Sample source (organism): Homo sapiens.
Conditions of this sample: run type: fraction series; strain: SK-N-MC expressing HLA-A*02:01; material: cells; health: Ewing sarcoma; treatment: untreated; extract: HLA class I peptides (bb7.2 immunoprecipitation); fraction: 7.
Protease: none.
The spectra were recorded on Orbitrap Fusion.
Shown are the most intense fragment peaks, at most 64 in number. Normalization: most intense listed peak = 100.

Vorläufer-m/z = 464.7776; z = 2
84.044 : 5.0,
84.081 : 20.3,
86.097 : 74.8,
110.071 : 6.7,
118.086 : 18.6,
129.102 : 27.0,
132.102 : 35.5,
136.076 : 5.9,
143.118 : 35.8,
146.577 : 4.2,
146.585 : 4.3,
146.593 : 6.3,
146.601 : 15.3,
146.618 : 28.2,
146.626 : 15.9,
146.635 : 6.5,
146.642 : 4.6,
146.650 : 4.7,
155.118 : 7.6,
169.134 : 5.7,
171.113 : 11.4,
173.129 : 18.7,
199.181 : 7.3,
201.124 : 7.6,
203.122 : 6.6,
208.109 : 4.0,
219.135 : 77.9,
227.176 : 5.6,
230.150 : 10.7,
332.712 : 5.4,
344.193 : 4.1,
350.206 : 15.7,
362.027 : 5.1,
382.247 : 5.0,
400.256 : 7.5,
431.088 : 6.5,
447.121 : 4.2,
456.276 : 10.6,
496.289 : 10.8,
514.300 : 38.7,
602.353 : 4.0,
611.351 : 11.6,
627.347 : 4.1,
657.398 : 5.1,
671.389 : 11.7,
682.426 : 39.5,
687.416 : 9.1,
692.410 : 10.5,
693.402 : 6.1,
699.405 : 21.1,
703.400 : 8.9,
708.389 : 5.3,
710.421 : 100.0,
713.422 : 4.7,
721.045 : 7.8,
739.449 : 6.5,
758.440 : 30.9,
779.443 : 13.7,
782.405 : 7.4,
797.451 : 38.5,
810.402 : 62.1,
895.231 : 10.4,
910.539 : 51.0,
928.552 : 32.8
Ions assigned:
| m/z | ion |
|---|---|
| 710.421 | b7 |
| 219.135 | y2 |
| 86.097 | Imm-L/I |
| 682.426 | a7 |
| 514.300 | b5 |
| 797.451 | b8 |
| 143.118 | a2 |
| 132.102 | y1 |
| 928.552 | precursor |
| 758.440 | y7 |
| 84.081 | Imm-K-NH3 |
| 779.443 | b8-H2O |
| 611.351 | b6 |
| 171.113 | b2 |
| 496.289 | b5-H2O |
| 230.150 | TK internal |
| 692.410 | b7-H2O |
| 201.124 | y2-H2O |
| 400.256 | b4 |
| 657.398 | y6 |
| 382.247 | b4-H2O |
| 344.193 | TKN internal |
Leading candidate: GLTKNPVSL [confident]
Modifications: none
Molecular formula: C41H73N11O13
Calculated monoisotopic mass: 927.5389 Da
Intensity explained: 57%
Observed mass: 927.541 Da
Order taken from the database: G1-L2